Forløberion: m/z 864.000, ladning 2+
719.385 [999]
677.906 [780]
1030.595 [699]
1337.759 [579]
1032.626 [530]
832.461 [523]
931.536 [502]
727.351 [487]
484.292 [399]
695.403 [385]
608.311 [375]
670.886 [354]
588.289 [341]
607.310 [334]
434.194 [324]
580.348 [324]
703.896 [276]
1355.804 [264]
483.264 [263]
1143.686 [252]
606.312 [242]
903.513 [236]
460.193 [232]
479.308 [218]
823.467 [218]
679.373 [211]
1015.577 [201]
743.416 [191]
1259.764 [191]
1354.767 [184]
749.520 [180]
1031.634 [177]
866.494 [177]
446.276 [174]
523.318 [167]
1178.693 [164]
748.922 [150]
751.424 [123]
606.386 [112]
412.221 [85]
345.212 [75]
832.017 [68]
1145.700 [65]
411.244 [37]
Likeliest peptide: TLASPNIVVILC[+57.0215]GNKK
Confidence in the match: 99%
Modifications: carbamidomethylation on C12
Chemical formula: C76H135N21O22S
Cleavages seen: 8 of 15
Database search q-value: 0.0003
Protein's organism: Mus musculus
Explained peaks: y4 446.28; y5 606.31; y6 719.39; y7 832.46; y8 931.54; y9 1030.60; y10 1143.69; y12 1354.77; y12++ 677.91; y12-NH3 1337.76; b7-H2O 679.37; int C[+57.0215]GNK 460.19; int PNIVV 523.32

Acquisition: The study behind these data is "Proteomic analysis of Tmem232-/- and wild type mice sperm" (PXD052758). The origin of the sample is Mus musculus. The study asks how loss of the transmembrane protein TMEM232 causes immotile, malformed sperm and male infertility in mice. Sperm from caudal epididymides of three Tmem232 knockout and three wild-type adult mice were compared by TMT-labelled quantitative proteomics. Sample details: material: sperm from caudal epididymis; time: 8 weeks old; multiplexed genotypes: Tmem232 knockout and wild type. The digesting enzyme was trypsin. MS instrument: timsTOF Pro. Where isotope peaks gave a fragment's charge, it was converted to its singly charged m/z.